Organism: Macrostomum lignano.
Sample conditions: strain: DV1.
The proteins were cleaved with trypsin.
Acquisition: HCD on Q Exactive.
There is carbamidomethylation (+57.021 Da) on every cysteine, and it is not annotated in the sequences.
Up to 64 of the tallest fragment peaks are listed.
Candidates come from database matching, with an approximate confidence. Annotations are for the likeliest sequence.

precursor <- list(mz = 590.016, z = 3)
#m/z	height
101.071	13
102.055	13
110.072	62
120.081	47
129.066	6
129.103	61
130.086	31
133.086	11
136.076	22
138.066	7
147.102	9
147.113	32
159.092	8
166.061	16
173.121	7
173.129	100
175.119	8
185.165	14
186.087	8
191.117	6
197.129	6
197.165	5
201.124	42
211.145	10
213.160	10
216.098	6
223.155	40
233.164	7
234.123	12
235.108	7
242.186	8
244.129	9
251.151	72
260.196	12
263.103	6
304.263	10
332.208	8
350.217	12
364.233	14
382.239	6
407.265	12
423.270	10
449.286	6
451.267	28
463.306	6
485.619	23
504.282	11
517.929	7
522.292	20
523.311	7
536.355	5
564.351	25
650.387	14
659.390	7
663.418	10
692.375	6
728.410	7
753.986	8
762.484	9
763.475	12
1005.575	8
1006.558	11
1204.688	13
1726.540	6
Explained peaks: y1 at 147.113, y2 at 260.196, y3 at 407.265, y4 at 522.292, y5 at 650.387, y6 at 763.475, y6^2+ at 382.239, y8 at 1006.558, y10 at 1204.688, y11^2+ at 659.390, y12^3+ at 485.619, y13^3+ at 523.311, b2 at 201.124, b4 at 451.267, b5 at 564.351, b6 at 663.418, b6^2+ at 332.208, b7 at 762.484, b9 at 1005.575, y1-18 at 129.103, y1-17 at 130.086, y2-18 at 242.186, y4-18 at 504.282, a2 at 173.129, a4 at 423.270, a5 at 536.355, int(VI-28) at 185.165, int(VI) at 213.160, int(IH-28) at 223.155, int(DF-28) at 235.108, int(KD) at 244.129, int(IH) at 251.151, int(DF) at 263.103, int(VIH) at 350.217, int(IHI) at 364.233, int(HIVV) at 449.286, int(VIHI) at 463.306, Imm-E at 102.055, Imm-H at 110.072, Imm-F at 120.081
Interpretation: TVIHIVVNELKDFLK (almost certain, 99%)
Elemental formula: C83H138N20O22 | Theoretical neutral mass: 1767.0295 Da | Intensity explained: 80% | Backbone bonds with an ion: 12 of 14 | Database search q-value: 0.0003 | Measured neutral mass: 1767.026 Da | Order not shown by the fragments: T1-V2, N8-E9